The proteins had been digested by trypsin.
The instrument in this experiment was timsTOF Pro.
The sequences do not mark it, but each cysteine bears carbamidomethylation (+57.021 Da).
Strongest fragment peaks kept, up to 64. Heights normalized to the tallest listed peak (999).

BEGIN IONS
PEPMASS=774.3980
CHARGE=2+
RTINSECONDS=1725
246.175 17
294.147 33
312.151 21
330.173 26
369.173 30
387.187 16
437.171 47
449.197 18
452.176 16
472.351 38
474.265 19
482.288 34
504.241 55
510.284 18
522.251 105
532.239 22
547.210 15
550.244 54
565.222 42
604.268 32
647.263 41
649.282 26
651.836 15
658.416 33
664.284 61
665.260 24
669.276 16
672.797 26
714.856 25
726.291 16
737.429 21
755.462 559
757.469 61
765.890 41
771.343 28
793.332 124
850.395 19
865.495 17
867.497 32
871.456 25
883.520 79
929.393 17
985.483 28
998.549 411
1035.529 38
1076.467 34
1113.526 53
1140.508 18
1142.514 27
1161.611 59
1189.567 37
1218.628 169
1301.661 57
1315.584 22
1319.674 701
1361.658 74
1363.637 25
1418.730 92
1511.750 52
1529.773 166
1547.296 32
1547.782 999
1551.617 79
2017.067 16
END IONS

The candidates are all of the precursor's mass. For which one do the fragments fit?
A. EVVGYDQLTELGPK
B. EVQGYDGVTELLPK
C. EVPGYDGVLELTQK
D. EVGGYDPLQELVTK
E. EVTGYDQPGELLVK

Answer: E
Looking at matched b and y ions, we get 2 for A, 2 for B, 2 for C, 2 for D and 12 for E.

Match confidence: 0.99
Annotation:
ion	m/z
p	1547.782
y12	1319.674
y7	755.462
y9	998.549
y11	1218.628
b7	793.332
a5	522.251
y13	1418.730
y8	883.520
y10	1161.611
y12-18	1301.661
b5	550.244
p-17(2+)	765.890
b6-18	647.263
y4	472.351
y6	658.416
b4-18	369.173
b5-18	532.239
b3-18	312.151
y2	246.175
b9-18	929.393
y8-18	865.495
b4	387.187
y12-17(2+)	651.836